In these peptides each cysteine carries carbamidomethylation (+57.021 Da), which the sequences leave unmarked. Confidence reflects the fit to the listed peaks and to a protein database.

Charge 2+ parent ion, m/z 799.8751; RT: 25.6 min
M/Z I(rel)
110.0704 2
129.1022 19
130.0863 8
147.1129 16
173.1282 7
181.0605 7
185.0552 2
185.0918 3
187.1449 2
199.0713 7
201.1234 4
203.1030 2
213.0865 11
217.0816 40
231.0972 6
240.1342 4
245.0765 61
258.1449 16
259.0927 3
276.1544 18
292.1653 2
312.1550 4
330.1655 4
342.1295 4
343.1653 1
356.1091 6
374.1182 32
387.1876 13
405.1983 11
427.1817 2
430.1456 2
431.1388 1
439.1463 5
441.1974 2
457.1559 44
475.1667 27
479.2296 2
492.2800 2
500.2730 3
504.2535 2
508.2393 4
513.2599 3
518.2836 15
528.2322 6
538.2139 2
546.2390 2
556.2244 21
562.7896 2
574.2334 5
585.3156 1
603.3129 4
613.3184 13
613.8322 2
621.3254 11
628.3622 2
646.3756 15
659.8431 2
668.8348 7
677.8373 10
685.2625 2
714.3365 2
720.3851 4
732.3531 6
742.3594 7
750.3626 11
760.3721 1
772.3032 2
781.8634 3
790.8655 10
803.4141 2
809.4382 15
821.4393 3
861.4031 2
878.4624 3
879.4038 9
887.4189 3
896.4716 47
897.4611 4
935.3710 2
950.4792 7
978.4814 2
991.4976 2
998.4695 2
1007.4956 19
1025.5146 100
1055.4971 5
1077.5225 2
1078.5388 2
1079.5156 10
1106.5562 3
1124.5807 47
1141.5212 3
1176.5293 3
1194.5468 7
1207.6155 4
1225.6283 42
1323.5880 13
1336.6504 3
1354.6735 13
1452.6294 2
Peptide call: DEETVESYKIEEK
Certainty: 0.99
Mods: none; Formula: C68H107N15O29; Monoisotopic mass: 1597.7359 Da; Bonds covered: 12 of 12; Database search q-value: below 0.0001; Protein match: UV excision repair protein RAD23 (SMACR_02013, A0A8S8ZUM0); Residues: 52-64; Organism: Sordaria macrospora; Measured neutral mass: 1597.736 Da; Residues whose order the peaks leave open: none
What each peak is: y1 147.1129, y2 276.1544, y3 405.1983, y4 518.2836, y5 646.3756, y6 809.4382, y7 896.4716, y8 1025.5146, y8 2+ 513.2599, y9 1124.5807, y9 2+ 562.7896, y10 1225.6283, y10 2+ 613.3184, y11 1354.6735, y11 2+ 677.8373, y12 2+ 742.3594, b2 245.0765, b3 374.1182, b4 475.1667, b5 574.2334, b10 1194.5468, b11 1323.5880, b12 1452.6294, y1-H2O 129.1022, y1-NH3 130.0863, y2-H2O 258.1449, y3-H2O 387.1876, y4-H2O 500.2730, y5-H2O 628.3622, y7-H2O 878.4624, y8-H2O 1007.4956, y8-H2O 2+ 504.2535, y10-H2O 1207.6155, y11-H2O 1336.6504, y11-H2O 2+ 668.8348, b3-H2O 356.1091, b4-H2O 457.1559, b5-H2O 556.2244, b6-H2O 685.2625, b7-H2O 772.3032, b10-H2O 1176.5293, a2 217.0816, a5 546.2390, parent-H2O 2+ 790.8655, internal TV-CO 173.1282, internal TV 201.1234, internal ET-CO 203.1030, internal ET-H2O 213.0865, internal ET 231.0972, internal EE 259.0927, internal YK 292.1653, internal ETV-H2O 312.1550, internal ETV 330.1655, internal SYKI 492.2800, internal ESYK 508.2393

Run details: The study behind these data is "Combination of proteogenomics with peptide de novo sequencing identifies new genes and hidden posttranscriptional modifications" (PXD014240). The origin of the sample is Sordaria macrospora. The sample: strain: R19027 (wild type); genotype: wild type; genome: PRJNA391581; material: mycelium; time: 7 days; medium: BMM liquid medium; method: trypsin digestion, pH 8. The peptides result from digestion with trypsin.